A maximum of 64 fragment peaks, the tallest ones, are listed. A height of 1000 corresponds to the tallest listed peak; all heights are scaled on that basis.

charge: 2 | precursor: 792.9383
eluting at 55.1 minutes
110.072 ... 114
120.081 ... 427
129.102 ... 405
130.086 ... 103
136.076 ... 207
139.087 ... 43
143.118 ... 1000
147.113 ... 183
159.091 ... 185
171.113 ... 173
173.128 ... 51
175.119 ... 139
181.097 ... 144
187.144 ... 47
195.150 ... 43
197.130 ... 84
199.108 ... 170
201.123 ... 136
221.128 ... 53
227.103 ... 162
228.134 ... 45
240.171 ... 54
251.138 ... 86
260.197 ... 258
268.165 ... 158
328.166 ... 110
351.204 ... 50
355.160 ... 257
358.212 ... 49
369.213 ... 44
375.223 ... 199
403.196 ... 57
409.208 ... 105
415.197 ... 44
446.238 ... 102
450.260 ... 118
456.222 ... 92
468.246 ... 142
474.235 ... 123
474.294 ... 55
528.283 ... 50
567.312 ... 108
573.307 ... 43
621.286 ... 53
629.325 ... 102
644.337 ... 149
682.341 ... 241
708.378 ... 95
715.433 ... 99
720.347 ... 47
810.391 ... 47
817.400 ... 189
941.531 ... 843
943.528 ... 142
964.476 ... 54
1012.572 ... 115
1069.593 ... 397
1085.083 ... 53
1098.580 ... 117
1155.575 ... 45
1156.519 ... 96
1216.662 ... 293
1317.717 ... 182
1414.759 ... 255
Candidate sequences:
1. (+57.02)-LPTFGAPEQLVDLK - 85%
Chemical formula: C73H117N17O22 | Intensity explained: 70% | Bond coverage: 11 of 13 | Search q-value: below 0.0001 | Source protein: E3 ubiquitin/ISG15 ligase TRIM25 (TRIM25, Q14258) | Organism: Homo sapiens | Observed mass: 1583.862 Da
Peak annotations:
F immonium: 120.081
y1-H2O: 129.102
y1-NH3: 130.086
a1: 143.118
y1: 147.113
b1: 171.113
int(PT-H2O): 181.097
int(PT): 199.108
int(PE): 227.103
a2: 240.171
y2: 260.197
b2: 268.165
b3-H2O: 351.204
int(PEQ): 355.160
b3: 369.213
y3: 375.223
int(PTFG): 403.196
int(PEQL): 468.246
int(PTFGA): 474.235
y4: 474.294
int(PEQLV): 567.312
b5: 573.307
b6: 644.337
int(PEQLVD): 682.341
y6: 715.433
y8: 941.531
y9: 1012.572
y10: 1069.593
y11: 1216.662
y12: 1317.717
y13: 1414.759

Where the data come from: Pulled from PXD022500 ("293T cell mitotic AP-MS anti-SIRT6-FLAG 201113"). Organism(s): Homo sapiens. Sample conditions: strain: HEK293T; material: cells; treatment: paclitaxel (mitotic arrest); time: mitosis; medium: DMEM with 10% fetal bovine serum; extract: anti-FLAG immunoprecipitation, in-gel digest. Protease for the digest: trypsin. MS/MS on Q Exactive HF, fragmentation by HCD.